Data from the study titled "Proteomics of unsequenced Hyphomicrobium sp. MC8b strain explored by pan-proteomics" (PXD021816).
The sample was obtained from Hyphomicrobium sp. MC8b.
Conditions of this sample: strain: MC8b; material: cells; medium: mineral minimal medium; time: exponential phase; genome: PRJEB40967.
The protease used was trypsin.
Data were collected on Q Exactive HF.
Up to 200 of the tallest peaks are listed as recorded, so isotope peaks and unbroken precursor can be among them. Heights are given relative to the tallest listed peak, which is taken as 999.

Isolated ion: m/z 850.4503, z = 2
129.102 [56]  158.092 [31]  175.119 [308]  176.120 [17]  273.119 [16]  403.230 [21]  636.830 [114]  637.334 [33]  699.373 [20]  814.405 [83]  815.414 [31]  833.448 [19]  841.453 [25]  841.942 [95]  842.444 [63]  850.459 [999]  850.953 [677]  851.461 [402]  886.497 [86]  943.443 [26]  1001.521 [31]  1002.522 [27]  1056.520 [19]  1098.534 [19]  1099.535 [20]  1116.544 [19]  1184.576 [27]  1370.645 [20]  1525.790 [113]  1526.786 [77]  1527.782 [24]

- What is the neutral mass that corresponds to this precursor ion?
  1698.886 Da, the result of (m/z minus 1.00728) times 2.

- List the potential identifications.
  LAKDRDDELQILDR
Reliability: near certain

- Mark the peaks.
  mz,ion
175.119,y1
403.230,y3
886.497,y7
1001.521,y8
1116.544,y9
636.830,y10++
699.373,b6
814.405,b7
943.443,b8
1056.520,b9
1184.576,b10
1525.790,b13
158.092,y1-NH3
273.119,y2-NH3
1098.534,y9-H2O
1099.535,y9-NH3
1370.645,y11-NH3
841.453,prec-H2O++
841.942,prec-NH3++
176.120,y1 isotope
637.334,y10++ isotope
815.414,b7 isotope
842.444,prec-NH3++ isotope
1002.522,y8 isotope
1526.786,b13 isotope
1527.782,b13 2nd isotope

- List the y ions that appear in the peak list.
  y1, y3, y7, y8, y9 and y10.

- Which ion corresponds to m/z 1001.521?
  m/z: 1001.521 | Ion: y8 | Description: the last 8 residues (DELQILDR), charge 1+

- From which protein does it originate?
  DNA-directed RNA polymerase subunit beta (rpoB, A0A1I7NCW8, Hyphomicrobium facile), residues 964 to 977 (not unique: other genes encoding it, 1).

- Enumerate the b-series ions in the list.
  b6, b7, b8, b9, b10 and b13.